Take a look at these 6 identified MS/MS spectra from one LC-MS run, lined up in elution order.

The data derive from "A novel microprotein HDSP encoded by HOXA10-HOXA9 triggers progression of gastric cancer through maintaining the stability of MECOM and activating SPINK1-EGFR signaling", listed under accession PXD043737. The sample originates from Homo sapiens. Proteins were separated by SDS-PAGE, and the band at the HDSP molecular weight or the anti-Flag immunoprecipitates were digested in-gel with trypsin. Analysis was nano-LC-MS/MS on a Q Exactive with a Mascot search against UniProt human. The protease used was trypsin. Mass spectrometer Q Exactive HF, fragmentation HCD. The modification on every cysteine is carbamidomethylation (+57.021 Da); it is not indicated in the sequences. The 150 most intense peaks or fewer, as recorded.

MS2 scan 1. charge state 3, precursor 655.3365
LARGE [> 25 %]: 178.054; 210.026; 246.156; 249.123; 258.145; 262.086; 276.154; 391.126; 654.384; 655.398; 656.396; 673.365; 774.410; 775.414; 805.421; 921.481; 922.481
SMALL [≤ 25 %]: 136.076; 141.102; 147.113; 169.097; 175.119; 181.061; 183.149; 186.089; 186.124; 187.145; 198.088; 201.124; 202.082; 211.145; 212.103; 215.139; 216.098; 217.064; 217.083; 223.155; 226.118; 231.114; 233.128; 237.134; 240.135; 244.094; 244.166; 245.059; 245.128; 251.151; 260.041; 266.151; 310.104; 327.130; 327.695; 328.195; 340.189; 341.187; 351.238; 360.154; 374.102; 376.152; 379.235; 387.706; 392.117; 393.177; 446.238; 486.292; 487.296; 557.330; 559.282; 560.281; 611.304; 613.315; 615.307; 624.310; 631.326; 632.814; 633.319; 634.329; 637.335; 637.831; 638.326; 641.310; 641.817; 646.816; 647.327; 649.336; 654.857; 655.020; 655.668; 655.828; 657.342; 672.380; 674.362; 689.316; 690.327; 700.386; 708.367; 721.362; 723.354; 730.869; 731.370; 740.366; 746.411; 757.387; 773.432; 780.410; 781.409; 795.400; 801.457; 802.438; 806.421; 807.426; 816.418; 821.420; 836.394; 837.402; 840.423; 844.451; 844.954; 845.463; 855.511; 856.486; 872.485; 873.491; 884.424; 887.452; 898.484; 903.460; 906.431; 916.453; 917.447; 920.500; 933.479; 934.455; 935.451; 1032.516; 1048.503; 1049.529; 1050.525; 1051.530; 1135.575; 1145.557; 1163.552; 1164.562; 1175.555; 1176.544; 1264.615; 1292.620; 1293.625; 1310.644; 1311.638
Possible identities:
#1 EFKCRVNSAAFPAPIEK - firm, 99%
Stretches of unproven order: E1-F2, R5-N7, S8-A9, P14-I15
Assignments:
258.145 → y_2-H2O
249.123 → a_2
276.154 → y_2
486.292 → y_4
801.457 → y_7
844.451 → y_15²⁺
327.695 → y_6²⁺
1164.562 → b_10 13C
845.463 → y_15²⁺ 13C2
844.954 → y_15²⁺ 13C
872.485 → y_8
731.370 → b_13-H2O²⁺ 13C
1163.552 → b_10
1310.644 → b_11
873.491 → y_8 13C
147.113 → y_1
1311.638 → b_11 13C
646.816 → b_11-H2O²⁺
1293.625 → b_11-NH3
730.869 → b_13-H2O²⁺
328.195 → y_6²⁺ 13C
1145.557 → b_10-H2O
649.336 → precursor-H2O³⁺
916.453 → b_7-H2O
934.455 → b_7
1292.620 → b_11-H2O
557.330 → y_5
700.386 → y_13²⁺
1135.575 → a_10
780.410 → y_14²⁺
487.296 → y_4 13C

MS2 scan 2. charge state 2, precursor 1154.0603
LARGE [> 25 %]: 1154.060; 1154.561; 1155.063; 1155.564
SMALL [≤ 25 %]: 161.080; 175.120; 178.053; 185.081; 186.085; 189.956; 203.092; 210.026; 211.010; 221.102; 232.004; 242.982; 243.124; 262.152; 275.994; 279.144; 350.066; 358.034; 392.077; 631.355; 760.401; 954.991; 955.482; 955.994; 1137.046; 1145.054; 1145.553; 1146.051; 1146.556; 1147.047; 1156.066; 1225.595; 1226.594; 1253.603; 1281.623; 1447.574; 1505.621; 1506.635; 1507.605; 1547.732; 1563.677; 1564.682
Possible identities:
#1 (-17.03)-QSAERNSNLVGAAHEELQQSR - good, 90%
Protein's organism: Homo sapiens; Stretches of unproven order: Q1-E4, R5-V10, G11-A13, H14-E15, L17-Q19
Assignments:
1154.561 → precursor²⁺ 13C
1155.063 → precursor²⁺ 13C2
1154.060 → precursor²⁺
1155.564 → precursor²⁺ 13C3
1146.051 → precursor-NH3²⁺ 13C
1145.553 → precursor-NH3²⁺
1146.556 → precursor-NH3²⁺ 13C2
760.401 → y_6
1225.595 → y_11
954.991 → y_17²⁺
1145.054 → precursor-H2O²⁺
631.355 → y_5
1226.594 → y_11 13C
1547.732 → b_15
1281.623 → b_13
175.120 → y_1
262.152 → y_2

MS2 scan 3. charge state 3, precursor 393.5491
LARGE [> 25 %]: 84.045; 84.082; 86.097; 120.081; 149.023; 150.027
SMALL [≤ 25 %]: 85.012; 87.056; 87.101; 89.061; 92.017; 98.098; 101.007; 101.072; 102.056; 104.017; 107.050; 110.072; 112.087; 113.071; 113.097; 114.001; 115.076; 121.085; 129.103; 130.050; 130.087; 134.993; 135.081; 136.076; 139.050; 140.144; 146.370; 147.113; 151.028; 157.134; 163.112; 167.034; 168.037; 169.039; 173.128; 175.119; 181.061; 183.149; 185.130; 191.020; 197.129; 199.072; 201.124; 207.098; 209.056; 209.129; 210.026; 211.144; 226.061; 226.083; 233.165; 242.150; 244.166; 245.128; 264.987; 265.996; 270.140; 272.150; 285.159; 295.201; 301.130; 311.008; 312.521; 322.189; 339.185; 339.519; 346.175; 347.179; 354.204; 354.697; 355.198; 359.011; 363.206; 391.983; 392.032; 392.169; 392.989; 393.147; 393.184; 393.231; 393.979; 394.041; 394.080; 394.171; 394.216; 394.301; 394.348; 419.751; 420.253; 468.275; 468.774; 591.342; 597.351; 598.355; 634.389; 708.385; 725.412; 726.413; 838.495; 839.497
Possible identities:
#1 ENPLQFKFR - firm, 99%
Stretches of unproven order: E1-N2, F6-K7
Assignments:
86.097 → imm. L/I
84.045 → imm. E-H2O
84.082 → imm. K-NH3
120.081 → imm. F
725.412 → y_5
597.351 → y_4
322.189 → y_2
102.056 → a_1
312.521 → y_7³⁺
175.119 → y_1
101.072 → imm. Q
354.697 → y_5-NH3²⁺
838.495 → y_6
726.413 → y_5 13C
226.083 → b_2-H2O
87.056 → imm. N
708.385 → y_5-NH3
839.497 → y_6 13C
363.206 → y_5²⁺
419.751 → y_6²⁺
87.101 → imm. L/I 13C
468.275 → y_7²⁺
112.087 → imm. R-NH3
121.085 → imm. F 13C
598.355 → y_4 13C
420.253 → y_6²⁺ 13C
355.198 → y_5-NH3²⁺ 13C
468.774 → y_7²⁺ 13C

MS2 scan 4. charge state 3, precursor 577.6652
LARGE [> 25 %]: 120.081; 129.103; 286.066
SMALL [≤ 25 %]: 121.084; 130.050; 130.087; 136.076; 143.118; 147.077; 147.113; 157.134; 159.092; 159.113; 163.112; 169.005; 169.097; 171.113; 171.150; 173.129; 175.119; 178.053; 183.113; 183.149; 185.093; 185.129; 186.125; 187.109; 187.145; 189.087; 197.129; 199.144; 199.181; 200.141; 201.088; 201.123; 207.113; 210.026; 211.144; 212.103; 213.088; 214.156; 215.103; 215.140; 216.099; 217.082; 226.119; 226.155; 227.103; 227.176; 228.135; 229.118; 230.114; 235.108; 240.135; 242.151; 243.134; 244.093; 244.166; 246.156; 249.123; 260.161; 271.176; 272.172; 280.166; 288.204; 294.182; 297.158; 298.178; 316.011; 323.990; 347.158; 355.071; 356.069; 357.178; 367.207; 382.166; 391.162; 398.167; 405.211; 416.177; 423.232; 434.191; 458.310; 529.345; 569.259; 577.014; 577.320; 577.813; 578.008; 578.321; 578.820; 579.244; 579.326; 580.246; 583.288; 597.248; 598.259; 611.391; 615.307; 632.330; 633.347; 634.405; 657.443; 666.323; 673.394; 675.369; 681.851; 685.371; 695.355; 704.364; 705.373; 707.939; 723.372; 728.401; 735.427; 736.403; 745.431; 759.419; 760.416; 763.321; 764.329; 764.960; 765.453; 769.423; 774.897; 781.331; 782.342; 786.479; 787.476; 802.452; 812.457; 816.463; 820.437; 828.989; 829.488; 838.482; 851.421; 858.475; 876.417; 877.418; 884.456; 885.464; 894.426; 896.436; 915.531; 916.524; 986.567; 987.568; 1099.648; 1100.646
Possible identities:
#1 KFDQLLAEEKAAVLR - firm, 99%
Protein's organism: Homo sapiens; Stretches of unproven order: K1-F2, D3-L5, A12-V13
Assignments:
120.081 → imm. F
175.119 → y_1
915.531 → y_8
786.479 → y_7
986.567 → y_9
657.443 → y_6
529.345 → y_5
987.568 → y_9 13C
728.401 → y_13²⁺
787.476 → y_7 13C
288.204 → y_2
745.431 → b_6
1099.648 → y_10
615.307 → b_5-NH3
816.463 → b_7
271.176 → y_2-NH3
121.084 → imm. F 13C
1100.646 → y_10 13C
458.310 → y_4

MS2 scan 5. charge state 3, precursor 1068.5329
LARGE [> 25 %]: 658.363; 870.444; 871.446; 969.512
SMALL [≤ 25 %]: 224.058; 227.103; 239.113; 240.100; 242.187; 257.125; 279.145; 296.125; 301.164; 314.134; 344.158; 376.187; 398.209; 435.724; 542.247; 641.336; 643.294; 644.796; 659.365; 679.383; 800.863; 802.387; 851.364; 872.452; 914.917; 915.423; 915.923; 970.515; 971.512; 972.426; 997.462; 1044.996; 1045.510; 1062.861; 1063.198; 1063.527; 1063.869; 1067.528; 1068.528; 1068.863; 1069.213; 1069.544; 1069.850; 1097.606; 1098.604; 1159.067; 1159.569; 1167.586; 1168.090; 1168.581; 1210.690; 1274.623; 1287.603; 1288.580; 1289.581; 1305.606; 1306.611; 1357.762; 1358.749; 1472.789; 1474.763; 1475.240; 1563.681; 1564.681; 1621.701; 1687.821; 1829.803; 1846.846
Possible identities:
#1 QQSTSSDRVSQTPESLDFLKVPDQGAAGVR - good, 90%
Protein's organism: Homo sapiens; Stretches of unproven order: T4-T12, P13-L16, P22-D23, Q24-R30
Assignments:
870.444 → y_9
871.446 → y_9 13C
969.512 → y_10
658.363 → y_7
1097.606 → y_11
970.515 → y_10 13C
872.452 → y_9 13C2
1168.090 → b_21²⁺ 13C
1063.198 → precursor-NH3³⁺ 13C
1305.606 → b_12
1288.580 → b_12-NH3
1063.527 → precursor-NH3³⁺ 13C2
659.365 → y_7 13C
1062.861 → precursor-NH3³⁺
1098.604 → y_11 13C
1167.586 → b_21²⁺
1159.569 → b_21-NH3²⁺ 13C
1846.846 → b_17
1289.581 → b_12-NH3 13C
914.917 → b_17-H2O²⁺
1306.611 → b_12 13C
1472.789 → y_14
1159.067 → b_21-NH3²⁺
1287.603 → b_12-H2O
1357.762 → y_13
1063.869 → precursor-NH3³⁺ 13C3
915.423 → b_17-H2O²⁺ 13C
971.512 → y_10 13C2
1044.996 → b_19-H2O²⁺
1210.690 → y_12
1829.803 → b_17-NH3
644.796 → b_12-NH3²⁺
296.125 → internal PES-H2O
800.863 → b_15-H2O²⁺
997.462 → b_18²⁺
435.724 → y_9²⁺
242.187 → internal LK
641.336 → y_7-NH3
542.247 → internal PESLD
679.383 → y_13²⁺
240.100 → b_2-NH3
314.134 → internal PES
344.158 → b_3
376.187 → internal LDF
227.103 → internal PE
257.125 → b_2
239.113 → b_2-H2O

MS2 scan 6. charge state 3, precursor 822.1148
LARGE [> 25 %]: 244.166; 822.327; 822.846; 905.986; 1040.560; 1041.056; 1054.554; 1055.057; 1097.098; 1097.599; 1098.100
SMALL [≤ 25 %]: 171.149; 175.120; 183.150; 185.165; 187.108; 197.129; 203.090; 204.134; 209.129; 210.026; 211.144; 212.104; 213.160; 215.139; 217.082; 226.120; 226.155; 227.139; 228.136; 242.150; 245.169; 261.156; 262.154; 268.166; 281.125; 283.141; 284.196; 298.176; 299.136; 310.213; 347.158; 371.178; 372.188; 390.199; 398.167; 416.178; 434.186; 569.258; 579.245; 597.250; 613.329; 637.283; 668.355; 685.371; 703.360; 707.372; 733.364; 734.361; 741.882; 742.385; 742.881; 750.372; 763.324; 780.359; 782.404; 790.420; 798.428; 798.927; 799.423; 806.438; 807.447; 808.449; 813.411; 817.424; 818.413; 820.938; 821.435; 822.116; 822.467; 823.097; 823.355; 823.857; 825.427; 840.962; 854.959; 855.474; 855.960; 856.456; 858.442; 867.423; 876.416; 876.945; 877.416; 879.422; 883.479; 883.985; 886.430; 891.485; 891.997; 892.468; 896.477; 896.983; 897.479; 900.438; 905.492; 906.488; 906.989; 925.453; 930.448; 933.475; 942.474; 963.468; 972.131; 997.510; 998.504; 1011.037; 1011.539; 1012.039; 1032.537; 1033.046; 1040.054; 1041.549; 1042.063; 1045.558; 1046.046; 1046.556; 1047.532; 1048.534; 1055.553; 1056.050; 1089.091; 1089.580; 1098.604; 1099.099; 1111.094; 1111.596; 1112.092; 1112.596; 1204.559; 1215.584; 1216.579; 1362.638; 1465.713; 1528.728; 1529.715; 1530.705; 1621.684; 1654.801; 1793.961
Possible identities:
#1 VVFQEFRQRYEILTPNSIPK - good, 90%
Protein's organism: Homo sapiens; Stretches of unproven order: V1-E11, P15-N16, P19-K20
Assignments:
244.166 → y_2
1055.057 → b_17²⁺ 13C
1054.554 → b_17²⁺
905.986 → b_14²⁺ 13C
905.492 → b_14²⁺
1055.553 → b_17²⁺ 13C2
226.155 → y_2-H2O
906.488 → b_14²⁺ 13C2
1111.596 → b_18²⁺ 13C
1011.539 → b_16²⁺ 13C
1046.556 → b_17-NH3²⁺ 13C
245.169 → y_2 13C
1046.046 → b_17-NH3²⁺
1111.094 → b_18²⁺
1012.039 → b_16²⁺ 13C2
1045.558 → b_17-H2O²⁺
822.116 → precursor³⁺
854.959 → b_13²⁺
906.989 → b_14²⁺ 13C3
1056.050 → b_17²⁺ 13C3
896.983 → b_14-NH3²⁺
1011.037 → b_16²⁺
897.479 → b_14-NH3²⁺ 13C
1112.092 → b_18²⁺ 13C2
1112.596 → b_18²⁺ 13C3
299.136 → internal PNS
742.385 → b_11²⁺ 13C
281.125 → internal PNS-H2O
896.477 → b_14-H2O²⁺
798.927 → b_12²⁺ 13C
798.428 → b_12²⁺
741.882 → b_11²⁺
1465.713 → b_11-NH3
733.364 → b_6-NH3
799.423 → b_12²⁺ 13C2
171.149 → a_2
227.139 → y_2-NH3
668.355 → b_10-H2O²⁺
298.176 → internal SIP
742.881 → b_11²⁺ 13C2